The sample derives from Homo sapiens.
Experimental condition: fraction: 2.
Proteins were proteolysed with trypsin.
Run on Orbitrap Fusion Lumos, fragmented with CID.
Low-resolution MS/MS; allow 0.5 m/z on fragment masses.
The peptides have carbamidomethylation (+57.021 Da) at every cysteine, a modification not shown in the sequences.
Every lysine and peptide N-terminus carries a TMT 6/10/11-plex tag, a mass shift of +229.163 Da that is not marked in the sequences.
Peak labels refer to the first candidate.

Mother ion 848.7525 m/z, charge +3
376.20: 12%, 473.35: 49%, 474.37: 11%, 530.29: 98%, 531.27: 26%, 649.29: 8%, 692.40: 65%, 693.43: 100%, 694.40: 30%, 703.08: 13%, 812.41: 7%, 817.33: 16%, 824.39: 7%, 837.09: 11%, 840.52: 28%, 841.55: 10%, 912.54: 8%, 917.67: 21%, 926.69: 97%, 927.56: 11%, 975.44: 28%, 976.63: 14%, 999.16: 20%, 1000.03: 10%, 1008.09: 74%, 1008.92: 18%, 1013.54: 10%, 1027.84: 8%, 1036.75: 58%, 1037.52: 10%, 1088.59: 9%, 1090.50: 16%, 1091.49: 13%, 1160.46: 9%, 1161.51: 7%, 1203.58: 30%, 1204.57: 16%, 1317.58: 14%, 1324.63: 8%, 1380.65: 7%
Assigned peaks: y1 +K at 376.20 | y2 +P at 473.35 | y3 +G at 530.29 | y4 +Y at 693.43 | y5 +F at 840.52 | b4 at 692.40 | b6 +PW at 975.44 | b7 +D at 1090.50 | b8 +L at 1203.58 | b9 +N at 1317.58 | b10²⁺ +S at 703.08 | b13²⁺ +GDG at 817.33 | b15²⁺ +AF at 926.69 | b16²⁺ +Y at 1008.09 | b17²⁺ +G at 1036.75 | y11-NH3 at 1324.63 | b16-H2O²⁺ at 999.16 | y2 13C at 474.37 | y3 13C at 531.27 | y4 13C at 694.40 | y5 13C at 841.55 | b6 13C at 976.63 | b7 13C at 1091.49 | b8 13C at 1204.57
What it could be:
1. EFGEPWDLNSGDGAFYGPK | 0.99
Mods: only the fixed ones
Precursor error: -0.7 ppm
Intensity explained: 84%
Cleavages seen: 12 of 18
Protein's organism: Homo sapiens